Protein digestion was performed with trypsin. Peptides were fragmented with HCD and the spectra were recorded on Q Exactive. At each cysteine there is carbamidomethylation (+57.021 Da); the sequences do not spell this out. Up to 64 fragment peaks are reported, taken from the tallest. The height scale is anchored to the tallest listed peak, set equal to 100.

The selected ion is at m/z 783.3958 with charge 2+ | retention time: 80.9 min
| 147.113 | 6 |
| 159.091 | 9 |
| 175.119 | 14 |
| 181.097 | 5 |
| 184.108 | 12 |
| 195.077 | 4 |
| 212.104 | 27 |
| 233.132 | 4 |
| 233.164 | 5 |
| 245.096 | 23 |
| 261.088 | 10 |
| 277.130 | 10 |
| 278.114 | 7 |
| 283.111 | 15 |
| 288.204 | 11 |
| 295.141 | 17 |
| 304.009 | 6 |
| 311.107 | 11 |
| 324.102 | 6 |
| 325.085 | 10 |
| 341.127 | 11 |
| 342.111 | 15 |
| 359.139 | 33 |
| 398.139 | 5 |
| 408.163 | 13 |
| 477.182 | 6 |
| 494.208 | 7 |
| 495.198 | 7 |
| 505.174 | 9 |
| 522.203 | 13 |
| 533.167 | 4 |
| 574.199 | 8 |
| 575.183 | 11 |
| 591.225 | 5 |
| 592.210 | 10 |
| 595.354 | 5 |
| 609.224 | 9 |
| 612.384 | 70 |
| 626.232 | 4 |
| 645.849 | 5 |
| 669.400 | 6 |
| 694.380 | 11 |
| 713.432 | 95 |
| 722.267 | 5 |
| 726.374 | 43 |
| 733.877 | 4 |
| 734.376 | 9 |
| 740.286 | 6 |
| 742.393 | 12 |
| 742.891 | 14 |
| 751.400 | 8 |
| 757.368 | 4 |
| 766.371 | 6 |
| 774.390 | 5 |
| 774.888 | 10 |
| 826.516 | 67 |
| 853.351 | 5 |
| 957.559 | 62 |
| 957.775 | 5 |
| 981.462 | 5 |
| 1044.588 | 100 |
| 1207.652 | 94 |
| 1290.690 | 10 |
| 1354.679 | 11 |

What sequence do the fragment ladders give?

The precursor ion at m/z 783.3958 carries charge 2+, so its neutral mass is 1564.777 Da.

y series (read from the C-terminus; start 19.018, water plus a proton):
y1 175.119: +156.101 = R
y2 288.204: +113.085 = L/I
y 612.384: +324.180 = a gap, not read here
y 713.432: +101.048 = T
y 826.516: +113.084 = L/I
y 957.559: +131.043 = M
y 1044.588: +87.029 = S
y 1207.652: +163.064 = Y
y 1354.679: +147.027 = M(+15.99)
MH+ exceeds the last y ion by 211.11, corresponding to a gap that fits N + P (order open)

We read the b series from the N-terminus, starting from a proton (1.007):
b2 212.104: +211.097 = a gap that fits N + P (order open)
b3 359.139: +147.035 = M(+15.99)
b4 522.203: +163.064 = Y

These steps get as far as <211.097>M[Oxidation]YSMLT<324.180>LR, leaving the gaps open. Mass does not tell L from I, so L stands for either.

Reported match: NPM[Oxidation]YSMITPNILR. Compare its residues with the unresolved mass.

211.097 Da is NP, whose residues add up to 211.096.
324.180 Da is PNI, whose residues add up to 324.180.
The peptide's calculated mass is 1564.774 Da.

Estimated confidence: 0.99
Fragment ions: y1 = 175.119, a2 = 184.108, b2-NH3 = 195.077, b2 = 212.104, internal PM[Oxidation] = 245.096, internal M[Oxidation]Y-CO = 283.111, y2 = 288.204, b3-CH4SO = 295.141, internal M[Oxidation]Y = 311.107, b3-H2O = 341.127, b3-NH3 = 342.111, b3 = 359.139, internal M[Oxidation]YS = 398.139, a4 = 494.208, b4-NH3 = 505.174, b4 = 522.203, b5-H2O = 591.225, b5-NH3 = 592.210, y5-NH3 = 595.354, y5 = 612.384, internal PM[Oxidation]YSM = 626.232, y12-CH4SO²⁺ = 694.380, y6 = 713.432, b6-H2O = 722.267, y12²⁺ = 726.374, p-CH4SO²⁺ = 751.400, p-H2O²⁺ = 774.390, p-NH3²⁺ = 774.888, y7 = 826.516, y8 = 957.559, y9 = 1044.588, y10 = 1207.652, y11-CH4SO = 1290.690, y11 = 1354.679